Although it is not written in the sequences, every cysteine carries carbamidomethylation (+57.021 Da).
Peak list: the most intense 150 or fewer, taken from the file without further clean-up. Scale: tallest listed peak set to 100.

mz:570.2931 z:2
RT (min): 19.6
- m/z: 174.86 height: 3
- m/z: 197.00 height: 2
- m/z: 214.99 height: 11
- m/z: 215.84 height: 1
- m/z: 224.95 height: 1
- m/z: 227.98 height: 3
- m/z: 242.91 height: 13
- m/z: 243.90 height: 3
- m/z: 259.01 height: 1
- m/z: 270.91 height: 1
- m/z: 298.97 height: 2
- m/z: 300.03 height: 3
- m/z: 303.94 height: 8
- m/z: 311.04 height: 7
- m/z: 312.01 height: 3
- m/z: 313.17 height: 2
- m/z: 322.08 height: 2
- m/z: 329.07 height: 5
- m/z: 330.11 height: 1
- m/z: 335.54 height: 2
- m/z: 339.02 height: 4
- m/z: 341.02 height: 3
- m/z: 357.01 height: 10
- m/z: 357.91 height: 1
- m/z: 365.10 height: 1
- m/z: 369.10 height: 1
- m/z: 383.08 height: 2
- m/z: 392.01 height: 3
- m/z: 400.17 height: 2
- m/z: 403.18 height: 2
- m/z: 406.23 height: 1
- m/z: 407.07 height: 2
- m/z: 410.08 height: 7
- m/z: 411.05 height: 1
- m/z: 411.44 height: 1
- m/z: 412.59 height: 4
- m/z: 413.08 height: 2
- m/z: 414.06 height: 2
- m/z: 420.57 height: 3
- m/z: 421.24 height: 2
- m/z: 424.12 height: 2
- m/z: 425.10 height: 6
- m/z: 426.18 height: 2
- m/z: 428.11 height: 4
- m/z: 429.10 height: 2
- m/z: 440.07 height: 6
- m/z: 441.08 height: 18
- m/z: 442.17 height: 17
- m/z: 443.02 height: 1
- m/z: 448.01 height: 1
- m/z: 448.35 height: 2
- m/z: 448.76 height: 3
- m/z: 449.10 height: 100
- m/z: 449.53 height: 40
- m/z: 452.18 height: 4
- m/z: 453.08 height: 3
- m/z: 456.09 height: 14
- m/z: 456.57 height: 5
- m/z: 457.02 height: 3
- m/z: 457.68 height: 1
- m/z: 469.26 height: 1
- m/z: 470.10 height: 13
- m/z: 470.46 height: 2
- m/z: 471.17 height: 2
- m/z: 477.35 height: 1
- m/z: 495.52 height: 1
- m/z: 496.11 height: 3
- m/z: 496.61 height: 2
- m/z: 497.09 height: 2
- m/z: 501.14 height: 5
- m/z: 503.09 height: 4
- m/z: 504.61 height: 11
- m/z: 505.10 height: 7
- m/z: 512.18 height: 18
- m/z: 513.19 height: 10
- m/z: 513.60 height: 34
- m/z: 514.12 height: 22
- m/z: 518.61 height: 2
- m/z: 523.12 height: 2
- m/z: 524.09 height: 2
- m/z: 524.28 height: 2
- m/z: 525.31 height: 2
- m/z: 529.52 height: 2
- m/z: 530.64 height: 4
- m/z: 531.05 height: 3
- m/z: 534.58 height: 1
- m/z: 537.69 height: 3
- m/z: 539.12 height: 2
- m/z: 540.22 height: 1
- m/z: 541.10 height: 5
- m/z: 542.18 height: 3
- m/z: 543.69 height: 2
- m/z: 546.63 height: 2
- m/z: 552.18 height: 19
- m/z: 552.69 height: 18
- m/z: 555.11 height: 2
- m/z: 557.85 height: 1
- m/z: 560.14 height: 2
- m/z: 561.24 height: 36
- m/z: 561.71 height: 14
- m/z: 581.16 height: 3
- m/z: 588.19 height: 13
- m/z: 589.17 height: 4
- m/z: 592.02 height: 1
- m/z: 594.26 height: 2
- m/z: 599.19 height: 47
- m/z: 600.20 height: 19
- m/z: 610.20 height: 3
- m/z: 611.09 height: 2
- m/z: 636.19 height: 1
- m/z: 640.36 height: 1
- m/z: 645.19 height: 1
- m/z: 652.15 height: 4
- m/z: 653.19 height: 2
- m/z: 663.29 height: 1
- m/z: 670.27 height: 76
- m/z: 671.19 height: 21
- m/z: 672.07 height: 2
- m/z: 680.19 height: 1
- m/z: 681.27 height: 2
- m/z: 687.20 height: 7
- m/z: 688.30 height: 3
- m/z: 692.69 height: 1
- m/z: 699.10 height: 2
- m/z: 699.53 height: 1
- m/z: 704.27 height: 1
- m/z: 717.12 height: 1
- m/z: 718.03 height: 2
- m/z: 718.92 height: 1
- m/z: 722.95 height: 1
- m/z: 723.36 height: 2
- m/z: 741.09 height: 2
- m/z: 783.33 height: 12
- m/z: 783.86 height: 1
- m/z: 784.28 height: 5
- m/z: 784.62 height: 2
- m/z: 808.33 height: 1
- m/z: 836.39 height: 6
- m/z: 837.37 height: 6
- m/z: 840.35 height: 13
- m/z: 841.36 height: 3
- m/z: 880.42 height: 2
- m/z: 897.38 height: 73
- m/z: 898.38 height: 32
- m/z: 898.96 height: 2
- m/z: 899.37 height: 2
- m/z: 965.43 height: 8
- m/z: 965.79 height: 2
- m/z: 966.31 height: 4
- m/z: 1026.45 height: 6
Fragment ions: 441.08 -> y3 +HER, 512.18 -> y4 +A, 599.19 -> y5 +S, 670.27 -> y6 +A, 783.33 -> y7 +L, 840.35 -> y8 +G, 897.38 -> y9 +G, 449.10 -> y9²⁺, 1026.45 -> y10 +E, 513.60 -> y10²⁺, 242.91 -> b2 +IE, 357.01 -> b4 +GG, 470.10 -> b5 +L, 836.39 -> b9, 965.43 -> b10 +E, 424.12 -> y3-NH3, 581.16 -> y5-H2O, 652.15 -> y6-H2O, 880.42 -> y9-NH3, 339.02 -> b4-H2O, 452.18 -> b5-H2O, 610.20 -> b7-H2O, 214.99 -> a2, 329.07 -> a4, 561.24 -> precursor-H2O²⁺, 357.91 -> b4 iso1, 600.20 -> y5 iso1, 611.09 -> b7-H2O iso1, 671.19 -> y6 iso1, 841.36 -> y8 iso1, 898.38 -> y9 iso1
Proposed peptide: IEGGLASAHER
Reliability: 0.99
PTMs: none
Molecular formula: C47H78N16O17
Monoisotopic mass: 1138.5731 Da
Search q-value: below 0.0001
Neutral mass: 1138.572 Da

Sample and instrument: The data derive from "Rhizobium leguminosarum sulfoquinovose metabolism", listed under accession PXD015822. Source organism: Rhizobium cf. leguminosarum. Conditions of this sample: material: whole cell lysate; treatment: sulfoquinovose. The digesting enzyme was trypsin. Fragmentation: CID; instrument: LTQ Orbitrap Elite. Low-resolution MS/MS; allow 0.5 m/z on fragment masses.